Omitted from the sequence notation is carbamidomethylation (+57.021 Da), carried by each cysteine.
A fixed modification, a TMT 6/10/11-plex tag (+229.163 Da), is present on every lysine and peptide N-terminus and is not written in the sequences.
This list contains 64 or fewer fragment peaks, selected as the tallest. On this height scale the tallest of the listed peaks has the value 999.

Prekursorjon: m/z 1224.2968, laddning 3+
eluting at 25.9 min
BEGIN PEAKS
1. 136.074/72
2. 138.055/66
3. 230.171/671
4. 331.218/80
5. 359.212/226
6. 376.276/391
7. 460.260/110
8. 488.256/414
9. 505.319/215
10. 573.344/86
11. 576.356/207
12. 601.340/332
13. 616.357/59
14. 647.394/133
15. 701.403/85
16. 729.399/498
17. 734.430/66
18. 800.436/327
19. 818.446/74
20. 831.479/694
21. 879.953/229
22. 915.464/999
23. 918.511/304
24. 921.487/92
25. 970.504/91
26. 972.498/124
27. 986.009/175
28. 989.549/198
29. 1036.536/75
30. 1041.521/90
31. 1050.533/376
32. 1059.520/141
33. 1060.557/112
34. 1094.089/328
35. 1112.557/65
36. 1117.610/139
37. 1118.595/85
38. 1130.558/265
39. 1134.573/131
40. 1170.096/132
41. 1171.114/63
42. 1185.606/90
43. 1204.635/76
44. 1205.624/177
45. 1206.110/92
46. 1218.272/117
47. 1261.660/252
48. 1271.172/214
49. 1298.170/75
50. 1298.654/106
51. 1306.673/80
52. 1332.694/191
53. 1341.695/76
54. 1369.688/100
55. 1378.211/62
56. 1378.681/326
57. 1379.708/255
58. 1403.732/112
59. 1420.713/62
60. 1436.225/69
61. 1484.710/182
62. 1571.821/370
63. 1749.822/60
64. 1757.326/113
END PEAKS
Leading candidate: EELQAN(deam)GSAPAADKEEPAAAGSGAASPSAAEK 99%
Calculated mass: 3669.8578 Da; Intensity explained: 83%; Protein match: Myristoylated alanine-rich C-kinase substrate (MARCKS, P29966); Location: 56-87; Species: Homo sapiens; Order taken from the database: P10-A11, P17-A18, G23-A24
Annotated peaks: [(230.171, "tag ion"), (331.218, "a1"), (359.212, "b1"), (376.276, "y1"), (460.260, "a2"), (488.256, "b2"), (505.319, "y2"), (573.344, "a3"), (576.356, "y3"), (601.340, "b3"), (647.394, "y4"), (701.403, "a4"), (729.399, "b4"), (734.430, "y5"), (800.436, "b5"), (831.479, "y6"), (915.464, "b6"), (918.511, "y7"), (921.487, "b14++"), (972.498, "b7"), (986.009, "b15++"), (989.549, "y8"), (1050.533, "b16++"), (1059.520, "b8"), (1094.089, "y19++"), (1112.557, "b9-H2O"), (1117.610, "y10"), (1130.558, "b9"), (1134.573, "b18++"), (1170.096, "b19++"), (1204.635, "y11"), (1205.624, "b20++"), (1261.660, "y12"), (1271.172, "y23++"), (1298.170, "y24-NH3++"), (1298.654, "b11"), (1306.673, "y24++"), (1332.694, "y13"), (1341.695, "y25-NH3++"), (1369.688, "b12"), (1403.732, "y14"), (1420.713, "b26++"), (1436.225, "y27++"), (1484.710, "b13"), (1571.821, "y16")]

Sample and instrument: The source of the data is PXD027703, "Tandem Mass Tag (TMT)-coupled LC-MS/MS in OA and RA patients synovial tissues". The sample comes from Homo sapiens. Synovial tissue lysed in SDT buffer (SDS, Tris, DTT), trypsin digestion, TMT labelling, high pH reversed-phase fractionation into fractions, LC-MS/MS on Q Exactive. The sample: run type: fraction series; material: synovial tissue; mixed groups: rheumatoid arthritis pools and osteoarthritis pools; extract: high pH reversed-phase peptide fraction. Peptides were generated by digestion with trypsin. Precursors were fragmented using HCD; instrument: Q Exactive.